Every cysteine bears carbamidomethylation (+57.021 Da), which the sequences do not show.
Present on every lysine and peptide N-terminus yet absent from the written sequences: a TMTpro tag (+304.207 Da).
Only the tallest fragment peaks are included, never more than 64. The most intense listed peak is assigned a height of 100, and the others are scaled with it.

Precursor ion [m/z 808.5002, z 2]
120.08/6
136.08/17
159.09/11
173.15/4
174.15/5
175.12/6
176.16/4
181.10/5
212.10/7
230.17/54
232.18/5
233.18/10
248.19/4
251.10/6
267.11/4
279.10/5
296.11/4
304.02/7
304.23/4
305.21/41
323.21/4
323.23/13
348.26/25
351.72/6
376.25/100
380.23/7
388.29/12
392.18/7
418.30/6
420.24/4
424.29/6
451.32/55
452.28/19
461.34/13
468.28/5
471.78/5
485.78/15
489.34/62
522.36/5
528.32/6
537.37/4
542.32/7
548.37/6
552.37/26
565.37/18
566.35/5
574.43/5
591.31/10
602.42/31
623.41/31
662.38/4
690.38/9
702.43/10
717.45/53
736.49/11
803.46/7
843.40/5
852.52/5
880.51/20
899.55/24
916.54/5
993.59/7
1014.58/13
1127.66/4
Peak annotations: 451.32 (y1 +K), 552.37 (y2 +T), 623.41 (y3 +A), 736.49 (y4 +I), 899.55 (y5 +Y), 1014.58 (y6 +N[Deamidated]), 1127.66 (y7 +L), 376.25 (b1 +A), 489.34 (b2 +I), 602.42 (b3 +L), 717.45 (b4 +N[Deamidated]), 880.51 (b5 +Y), 993.59 (b6 +I), 348.26 (a1), 461.34 (a2), 574.43 (a3), 852.52 (a5), 251.10 (internal N[Deamidated]Y-CO), 279.10 (internal N[Deamidated]Y), 392.18 (internal LN[Deamidated]Y), 136.08 (imm(Y)), 305.21 (whole tag)
Best match: AILN[Deamidated]YIATK
Conf.: 0.99
Modifications: deamidation on N4
Formula: C63[13C]14H128N12[15N]4O20
Calculated monoisotopic mass: 1614.9842 Da
Error: +1.0 ppm
Bond coverage: 8 of 8
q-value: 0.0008

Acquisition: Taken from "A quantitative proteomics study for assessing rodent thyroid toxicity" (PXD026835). The sample under study is from Rattus norvegicus. Sample conditions: strain: Wistar (RjHan:WI), male; material: liver; fraction: 1. For digestion, trypsin was used. Measured on Q Exactive HF (HCD).